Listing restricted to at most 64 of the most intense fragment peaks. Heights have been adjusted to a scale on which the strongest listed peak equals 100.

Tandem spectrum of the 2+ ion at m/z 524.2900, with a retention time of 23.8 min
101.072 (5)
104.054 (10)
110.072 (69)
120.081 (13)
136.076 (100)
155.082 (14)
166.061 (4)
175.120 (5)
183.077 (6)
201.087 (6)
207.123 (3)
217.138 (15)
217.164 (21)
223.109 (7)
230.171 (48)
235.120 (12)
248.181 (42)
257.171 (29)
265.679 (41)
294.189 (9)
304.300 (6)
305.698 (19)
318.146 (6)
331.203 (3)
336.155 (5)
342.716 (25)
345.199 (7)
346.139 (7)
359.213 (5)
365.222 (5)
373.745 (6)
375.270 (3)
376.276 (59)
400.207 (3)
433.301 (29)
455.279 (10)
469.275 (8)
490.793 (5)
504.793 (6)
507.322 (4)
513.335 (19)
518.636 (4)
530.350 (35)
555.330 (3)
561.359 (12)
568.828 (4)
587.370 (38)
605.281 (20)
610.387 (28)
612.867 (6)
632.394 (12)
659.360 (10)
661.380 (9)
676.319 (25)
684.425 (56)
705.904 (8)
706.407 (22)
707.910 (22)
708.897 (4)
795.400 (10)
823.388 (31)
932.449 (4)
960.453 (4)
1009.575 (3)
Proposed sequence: [Acetyl]-ASYPGPGK[TMT6plex] (99%)
Elemental formula: C45[13C]4H75N10[15N]O14
Backbone bonds with an ion: 6 of 7
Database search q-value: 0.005
Organism: Rattus norvegicus
Order not shown by the fragments: A1-S2
Assigned peaks:
101.072 (5) (none)
104.054 (10) (none)
110.072 (69) (none)
120.081 (13) (none)
136.076 (100) (immonium Y)
155.082 (14) (none)
166.061 (4) (none)
175.120 (5) (none)
183.077 (6) (b2-H2O)
201.087 (6) (b2)
207.123 (3) (none)
217.138 (15) (none)
217.164 (21) (none)
223.109 (7) (none)
230.171 (48) (tag ion)
235.120 (12) (none)
248.181 (42) (none)
257.171 (29) (none)
265.679 (41) (none)
294.189 (9) (y4++)
304.300 (6) (none)
305.698 (19) (none)
318.146 (6) (internal YPG)
331.203 (3) (none)
336.155 (5) (a3)
342.716 (25) (y5++)
345.199 (7) (none)
346.139 (7) (b3-H2O)
359.213 (5) (none)
365.222 (5) (none)
373.745 (6) (none)
375.270 (3) (none)
376.276 (59) (y1)
400.207 (3) (none)
433.301 (29) (y2)
455.279 (10) (none)
469.275 (8) (none)
490.793 (5) (none)
504.793 (6) (none)
507.322 (4) (none)
513.335 (19) (none)
518.636 (4) (none)
530.350 (35) (y3)
555.330 (3) (none)
561.359 (12) (none)
568.828 (4) (none)
587.370 (38) (y4)
605.281 (20) (none)
610.387 (28) (none)
612.867 (6) (none)
632.394 (12) (none)
659.360 (10) (none)
661.380 (9) (none)
676.319 (25) (none)
684.425 (56) (y5)
705.904 (8) (none)
706.407 (22) (none)
707.910 (22) (none)
708.897 (4) (none)
795.400 (10) (none)
823.388 (31) (none)
932.449 (4) (none)
960.453 (4) (none)
1009.575 (3) (none)

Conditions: Source organism: Rattus norvegicus. Sample details: material: adenohypophysis; multiplexed conditions: negative control and GnRH (gonadorelin) treated. Protease: trypsin. For these measurements the instrument was Q Exactive HF and fragmentation was done by HCD.